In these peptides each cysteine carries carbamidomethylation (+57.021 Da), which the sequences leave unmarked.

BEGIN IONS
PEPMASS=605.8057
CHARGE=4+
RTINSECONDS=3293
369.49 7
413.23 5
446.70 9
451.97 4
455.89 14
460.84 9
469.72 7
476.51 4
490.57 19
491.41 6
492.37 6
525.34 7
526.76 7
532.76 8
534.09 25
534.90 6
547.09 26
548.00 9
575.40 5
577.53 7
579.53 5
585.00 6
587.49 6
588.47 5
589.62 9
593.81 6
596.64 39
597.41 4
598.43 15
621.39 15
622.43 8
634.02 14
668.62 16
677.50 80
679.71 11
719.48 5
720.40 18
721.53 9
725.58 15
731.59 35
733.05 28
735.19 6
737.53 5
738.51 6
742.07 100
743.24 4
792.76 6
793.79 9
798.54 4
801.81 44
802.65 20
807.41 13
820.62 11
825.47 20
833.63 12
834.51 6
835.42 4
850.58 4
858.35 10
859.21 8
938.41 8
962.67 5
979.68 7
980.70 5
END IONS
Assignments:
455.89  y7(2+)
534.09  y8(2+) or b10(2+)
598.43  y9(2+)
634.02  y10(2+)
677.50  y11(2+)
720.40  b7-H2O
721.53  b7-H2O 13C
731.59  y19(3+)
733.05  y12-H2O(2+)
738.51  b7
742.07  y12(2+)
798.54  y13(2+)
807.41  b8-H2O
820.62  b15(2+)
825.47  b8
938.41  b9
Match: N[+0.9840]IIHGSDSLESAEREINIFFK
Probability: 0.90
Modified residues: deamidation on N1
Calculated monoisotopic mass: 2419.2020 Da
Explained intensity: 47%
Precursor neutral mass: 2419.194 Da

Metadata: Organism of origin: Bacillus subtilis subsp. subtilis str. 168. The sample: strain: 168 trp+; material: cells (intracellular proteins); extract: Lys-C digest; method: LTQ Orbitrap Elite, CID. For these spectra the fragmentation method was CID. Fragment tolerance: 0.5 m/z.